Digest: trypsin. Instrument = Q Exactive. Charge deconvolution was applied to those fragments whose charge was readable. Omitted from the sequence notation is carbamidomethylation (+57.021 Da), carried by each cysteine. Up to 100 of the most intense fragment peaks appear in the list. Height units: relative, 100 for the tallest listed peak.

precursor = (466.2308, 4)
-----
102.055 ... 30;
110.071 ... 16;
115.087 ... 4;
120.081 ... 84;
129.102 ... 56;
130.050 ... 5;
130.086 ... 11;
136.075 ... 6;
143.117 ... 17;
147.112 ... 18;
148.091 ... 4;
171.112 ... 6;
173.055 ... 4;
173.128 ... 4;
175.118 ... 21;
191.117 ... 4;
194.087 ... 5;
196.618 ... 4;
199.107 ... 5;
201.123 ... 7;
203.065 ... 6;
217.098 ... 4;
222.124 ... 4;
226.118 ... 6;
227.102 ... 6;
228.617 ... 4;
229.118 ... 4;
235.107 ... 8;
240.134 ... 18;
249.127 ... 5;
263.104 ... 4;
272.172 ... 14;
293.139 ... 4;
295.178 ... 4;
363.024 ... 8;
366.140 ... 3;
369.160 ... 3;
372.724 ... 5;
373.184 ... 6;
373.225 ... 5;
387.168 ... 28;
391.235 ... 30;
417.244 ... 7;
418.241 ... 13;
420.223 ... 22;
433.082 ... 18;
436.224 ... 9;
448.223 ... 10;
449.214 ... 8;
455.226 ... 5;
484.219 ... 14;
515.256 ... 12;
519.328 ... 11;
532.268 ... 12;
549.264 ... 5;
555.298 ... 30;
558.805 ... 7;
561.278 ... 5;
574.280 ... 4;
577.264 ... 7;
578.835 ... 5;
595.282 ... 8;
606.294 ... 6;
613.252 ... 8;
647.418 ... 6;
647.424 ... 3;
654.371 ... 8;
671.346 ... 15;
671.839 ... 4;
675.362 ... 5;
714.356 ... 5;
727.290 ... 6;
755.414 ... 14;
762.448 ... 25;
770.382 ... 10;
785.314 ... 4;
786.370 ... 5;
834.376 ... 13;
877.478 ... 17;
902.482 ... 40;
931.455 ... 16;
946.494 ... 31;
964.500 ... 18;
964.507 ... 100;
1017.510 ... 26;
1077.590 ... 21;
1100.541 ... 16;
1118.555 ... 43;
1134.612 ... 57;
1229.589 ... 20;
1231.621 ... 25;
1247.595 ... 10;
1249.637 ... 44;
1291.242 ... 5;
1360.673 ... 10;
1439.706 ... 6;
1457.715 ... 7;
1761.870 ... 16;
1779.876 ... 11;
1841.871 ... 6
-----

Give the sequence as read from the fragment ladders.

Precursor (4+) at m/z 466.2308: neutral mass 1860.894 Da.

y series, C-terminal end first, starting from the mass of water plus a proton (19.018):
y1 147.112: +128.094 = K
y3 391.235: +244.123 = tentatively F + P, or L/I + M, order unknown
y4 519.328: +128.093 = K
y5 647.424: +128.096 = K
y6 762.448: +115.024 = D
y7 877.478: +115.030 = D
y8 964.507: +87.029 = S
y9 1077.590: +113.083 = L/I
y10 1134.612: +57.022 = G
y11 1249.637: +115.025 = D
Difference between MH+ and the last y ion: 612.26 = a stretch that the mass alone does not identify

Reading from the N-terminal end, the b series starts at a proton (1.007):
b ion 240.134: +239.127 = a stretch that the mass alone does not identify
b ion 387.168: +147.034 = M(+15.99)
b ion 484.219: +97.051 = P
b ion 785.314: +301.095 = tentatively D + W, order unknown

The complement of y 1249.637 lies 129.05 from b 484.219: E

Reading, N- to C-terminus: [239.127]M[Oxidation]PEDGLSDDKK[244.123]K (unresolved stretches are given as masses). Any L could be I.

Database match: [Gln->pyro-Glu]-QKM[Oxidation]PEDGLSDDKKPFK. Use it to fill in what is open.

- [Gln->pyro-Glu]-QK: calculated 239.127, observed 239.127
- PF: calculated 244.121, observed 244.123
Whole peptide: calculated 1860.893 Da, measured 1860.894.

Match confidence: 0.99
Fragment annotation: 147.11 is y1; 391.24 is y3; 519.33 is y4; 647.42 is y5; 762.45 is y6; 877.48 is y7; 964.51 is y8; 1077.59 is y9; 1134.61 is y10; 1249.64 is y11; 240.13 is b2; 387.17 is b3; 194.09 is b3^2; 484.22 is b4; 785.31 is b7; 129.10 is y1-18; 130.09 is y1-17; 373.23 is y3-18; 372.72 is y6-18^2; 946.49 is y8-18; 558.81 is y10-18^2; 1231.62 is y11-18; 1360.67 is y12-18; 1457.72 is y13-18; 222.12 is b2-18; 369.16 is b3-18; 420.22 is b4-64; 549.26 is b5-64; 931.46 is precursor^2; 143.12 is GL-28 internal; 171.11 is GL internal; 173.06 is DG internal; 173.13 is LS-28 internal; 199.11 is PE-28 internal; 201.12 is LS internal; 203.07 is SD internal; 227.10 is PE internal; 102.06 is imm. E; 120.08 is imm. F